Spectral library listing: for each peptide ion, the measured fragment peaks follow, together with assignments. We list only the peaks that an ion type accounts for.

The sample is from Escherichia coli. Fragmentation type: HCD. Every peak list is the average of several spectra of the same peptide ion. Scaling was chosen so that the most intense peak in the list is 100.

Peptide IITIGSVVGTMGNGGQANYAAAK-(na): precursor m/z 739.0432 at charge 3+
157.098 3% = VG internal
171.114 4% = IG internal
199.182 100% = a2
214.120 9% = AAA internal
226.120 9% = GSV-H2O internal
227.176 47% = b2
240.136 3% = y2
244.130 8% = GSV internal
310.214 24% = b3-H2O
328.225 22% = b3
359.194 3% = TIGS internal
423.299 4% = b4-H2O
716.819 15% = y15 2+
766.353 19% = y16 2+
815.886 8% = y17 2+
859.402 13% = y18 2+
878.908 5% = y19-H2O 2+
879.405 8% = y19-NH3 2+
887.914 62% = y19 2+
944.457 21% = y20 2+
972.455 4% = y10
985.977 6% = y21-H2O 2+
986.474 10% = y21-NH3 2+
994.983 74% = y21 2+
1051.522 7% = y22 2+
1143.521 9% = y12
1274.562 6% = y13
1375.609 4% = y14
1415.609 4% = y15-NH3
1432.631 17% = y15
1531.700 8% = y16
Confidence in the match: 99%